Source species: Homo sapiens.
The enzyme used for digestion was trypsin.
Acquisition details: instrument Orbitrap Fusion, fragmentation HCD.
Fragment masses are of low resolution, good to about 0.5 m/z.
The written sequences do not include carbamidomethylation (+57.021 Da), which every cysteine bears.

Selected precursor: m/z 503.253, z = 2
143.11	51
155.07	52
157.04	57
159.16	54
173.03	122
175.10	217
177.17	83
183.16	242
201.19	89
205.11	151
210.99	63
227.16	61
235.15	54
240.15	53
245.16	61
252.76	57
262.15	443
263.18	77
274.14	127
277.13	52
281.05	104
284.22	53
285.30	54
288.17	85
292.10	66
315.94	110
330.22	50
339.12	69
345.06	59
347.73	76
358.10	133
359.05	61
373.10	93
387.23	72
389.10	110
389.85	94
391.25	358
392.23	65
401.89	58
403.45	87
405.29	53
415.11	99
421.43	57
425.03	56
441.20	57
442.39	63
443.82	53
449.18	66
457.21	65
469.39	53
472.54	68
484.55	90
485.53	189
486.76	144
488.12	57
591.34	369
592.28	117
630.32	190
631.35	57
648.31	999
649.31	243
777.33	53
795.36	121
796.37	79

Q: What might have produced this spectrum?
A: [-17.0265]-QVFGSLESR
Posterior probability: 99%
Next best: none in contention

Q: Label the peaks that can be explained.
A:
m/z 175.10: y1
m/z 183.16: a2
m/z 245.16: y2-NH3
m/z 262.15: y2
m/z 330.22: a3
m/z 358.10: b3
m/z 373.10: y3-H2O
m/z 387.23: a4
m/z 391.25: y3
m/z 392.23: y3 isotope
m/z 415.11: b4
m/z 591.34: y5
m/z 592.28: y5 isotope
m/z 630.32: y6-H2O
m/z 648.31: y6
m/z 649.31: y6 isotope
m/z 777.33: y7-H2O
m/z 795.36: y7
m/z 796.37: y7 isotope

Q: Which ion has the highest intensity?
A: m/z 648.31 is identified as y6, representing the last 6 residues (GSLESR), charge 1+.

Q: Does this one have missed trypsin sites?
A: Missed sites: 0.